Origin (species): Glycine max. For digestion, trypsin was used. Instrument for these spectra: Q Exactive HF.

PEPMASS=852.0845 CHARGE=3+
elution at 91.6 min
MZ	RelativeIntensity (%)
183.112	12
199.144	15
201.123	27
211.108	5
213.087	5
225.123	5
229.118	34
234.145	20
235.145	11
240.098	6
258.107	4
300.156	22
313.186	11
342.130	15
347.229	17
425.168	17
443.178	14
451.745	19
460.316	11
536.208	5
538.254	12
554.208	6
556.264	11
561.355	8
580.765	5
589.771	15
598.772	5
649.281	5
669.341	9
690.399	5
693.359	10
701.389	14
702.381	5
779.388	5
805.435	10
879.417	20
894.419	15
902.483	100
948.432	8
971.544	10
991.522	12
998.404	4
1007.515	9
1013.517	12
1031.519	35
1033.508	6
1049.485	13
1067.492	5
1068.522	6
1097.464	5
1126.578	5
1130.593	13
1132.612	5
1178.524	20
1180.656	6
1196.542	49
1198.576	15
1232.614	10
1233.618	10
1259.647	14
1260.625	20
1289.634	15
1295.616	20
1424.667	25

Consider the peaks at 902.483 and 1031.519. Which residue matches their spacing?
The residue matching the gap of 129.036 is glutamate (E), residue mass 129.043.

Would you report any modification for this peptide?
Modifications to report: none.

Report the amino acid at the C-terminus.
K, that is, lysine.

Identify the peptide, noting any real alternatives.
VVIEHDGESTEVEVEPDETILSK
Reliability: almost certain

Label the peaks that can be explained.
183.11	internal LS-H2O
199.14	b2
201.12	internal LS
211.11	internal EV-H2O
213.09	internal PD
229.12	internal EV
234.15	y2
342.13	internal EPD
347.23	y3
443.18	internal PDET
451.75	y8(2+)
460.32	y4
556.26	internal PDETI
561.36	y5
589.77	b11-H2O(2+)
598.77	b11(2+)
669.34	internal PDETIL
690.40	y6
693.36	b6
805.44	y7
879.42	b8
894.42	y16-NH3(2+)
902.48	y8
948.43	b9-H2O
1013.52	y9-H2O
1031.52	y9
1049.49	b10-H2O
1067.49	b10
1130.59	y10
1178.52	b11-H2O
1196.54	b11
1259.65	y11
1295.62	b12
1424.67	b13